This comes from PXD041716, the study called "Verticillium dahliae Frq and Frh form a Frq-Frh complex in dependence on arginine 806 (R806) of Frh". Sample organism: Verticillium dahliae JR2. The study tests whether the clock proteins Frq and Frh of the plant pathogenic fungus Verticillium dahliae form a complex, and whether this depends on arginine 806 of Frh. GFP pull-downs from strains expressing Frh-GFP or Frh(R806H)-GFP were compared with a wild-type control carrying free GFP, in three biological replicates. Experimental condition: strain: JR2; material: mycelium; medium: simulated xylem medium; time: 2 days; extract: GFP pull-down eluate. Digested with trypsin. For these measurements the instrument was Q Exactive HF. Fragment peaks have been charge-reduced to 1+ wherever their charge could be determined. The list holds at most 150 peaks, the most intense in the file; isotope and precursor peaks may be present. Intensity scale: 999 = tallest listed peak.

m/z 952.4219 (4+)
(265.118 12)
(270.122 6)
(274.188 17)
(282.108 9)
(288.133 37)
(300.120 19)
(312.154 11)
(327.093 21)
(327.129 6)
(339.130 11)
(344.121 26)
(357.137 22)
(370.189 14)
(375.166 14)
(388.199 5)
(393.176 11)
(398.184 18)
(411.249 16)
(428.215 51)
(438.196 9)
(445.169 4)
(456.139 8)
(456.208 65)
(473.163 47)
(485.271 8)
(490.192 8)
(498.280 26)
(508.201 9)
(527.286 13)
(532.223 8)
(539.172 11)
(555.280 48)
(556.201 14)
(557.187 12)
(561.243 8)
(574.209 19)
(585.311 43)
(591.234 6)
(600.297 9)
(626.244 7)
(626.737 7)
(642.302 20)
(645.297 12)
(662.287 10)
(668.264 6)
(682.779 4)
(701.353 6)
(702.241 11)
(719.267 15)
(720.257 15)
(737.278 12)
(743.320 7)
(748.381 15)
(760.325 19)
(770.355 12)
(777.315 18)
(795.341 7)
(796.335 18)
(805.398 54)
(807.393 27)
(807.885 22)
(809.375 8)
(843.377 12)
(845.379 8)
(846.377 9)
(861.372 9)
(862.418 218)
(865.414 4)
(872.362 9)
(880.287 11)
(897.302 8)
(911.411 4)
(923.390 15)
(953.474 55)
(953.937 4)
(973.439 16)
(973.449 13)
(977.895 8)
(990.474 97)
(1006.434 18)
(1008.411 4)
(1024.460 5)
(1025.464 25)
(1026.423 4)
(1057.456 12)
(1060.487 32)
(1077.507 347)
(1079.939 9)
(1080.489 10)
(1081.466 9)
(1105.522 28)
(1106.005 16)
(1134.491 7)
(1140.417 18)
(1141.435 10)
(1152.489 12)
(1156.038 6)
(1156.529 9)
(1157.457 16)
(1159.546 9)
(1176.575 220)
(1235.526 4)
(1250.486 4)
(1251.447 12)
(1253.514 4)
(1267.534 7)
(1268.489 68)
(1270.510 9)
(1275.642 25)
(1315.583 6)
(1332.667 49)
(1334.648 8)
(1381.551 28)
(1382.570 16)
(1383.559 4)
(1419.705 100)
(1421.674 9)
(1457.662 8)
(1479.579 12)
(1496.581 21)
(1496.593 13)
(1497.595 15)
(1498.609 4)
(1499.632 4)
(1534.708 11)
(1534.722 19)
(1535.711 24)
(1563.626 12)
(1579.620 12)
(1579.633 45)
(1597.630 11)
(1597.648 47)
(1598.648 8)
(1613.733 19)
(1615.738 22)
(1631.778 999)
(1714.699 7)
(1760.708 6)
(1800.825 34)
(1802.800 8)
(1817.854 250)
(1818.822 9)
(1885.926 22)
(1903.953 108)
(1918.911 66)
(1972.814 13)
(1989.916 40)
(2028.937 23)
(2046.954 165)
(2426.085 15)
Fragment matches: 265.118 int TY, 270.122 int TW-H2O, 274.188 y2, 282.108 int PDS-H2O, 288.133 int TW, 300.120 int PDS, 327.093 b3-NH3, 344.121 b3, 393.176 int TYGA, 411.249 y3, 445.169 a4, 456.139 b4-NH3, 456.208 int PDSGV, 473.163 b4, 485.271 int KDQL, 498.280 y4, 508.201 int NETY, 532.223 int C[Carbamidomethyl]KDQ, 555.280 int PDSGVV, 556.201 b5-H2O, 557.187 b5-NH3, 574.209 b5, 585.311 y5, 626.244 b10-NH3^2+, 682.779 b11-NH3^2+, 701.353 y14-H2O^2+, 719.267 b6-H2O, 720.257 b6-NH3, 737.278 b6, 748.381 y6, 805.398 y7, 807.393 y16-H2O^2+, 809.375 y23^3+, 845.379 y8-NH3, 862.418 y8, 880.287 b7-NH3, 897.302 b7, 973.449 y9-NH3, 990.474 y9, 1060.487 y10-NH3, 1077.507 y10, 1079.939 b18-NH3^2+, 1105.522 y21^2+, 1140.417 b9, 1156.038 y22^2+, 1159.546 y11-NH3, 1176.575 y11, 1250.486 b10-H2O, 1251.447 b10-NH3, 1268.489 b10, 1275.642 y12, 1332.667 y13, 1381.551 b11, 1419.705 y14, 1479.579 b12-NH3, 1496.593 b12, 1497.595 b12 M+1, 1498.609 b12 M+2, 1534.722 y15, 1535.711 y28^2+, 1579.633 b13-H2O, 1597.648 b13, 1598.648 b13 M+1, 1631.778 y16, 1760.708 b14, 1800.825 y17-NH3, 1817.854 y17, 1918.911 y18, 1972.814 b17-NH3, 1989.916 y19, 2028.937 y20-H2O, 2046.954 y20, 2426.085 y23
Peptide: NDNETYC[Carbamidomethyl]KDQLDTYGATWPDSGVVSQGGYSSHVR
Posterior probability: 0.99
Formula: C161H236N46O60S
Bonds covered: 29 of 33
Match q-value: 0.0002
Observed mass: 3805.658 Da
Residues the ladder does not order: N1-N3, K8-D9, V33-R34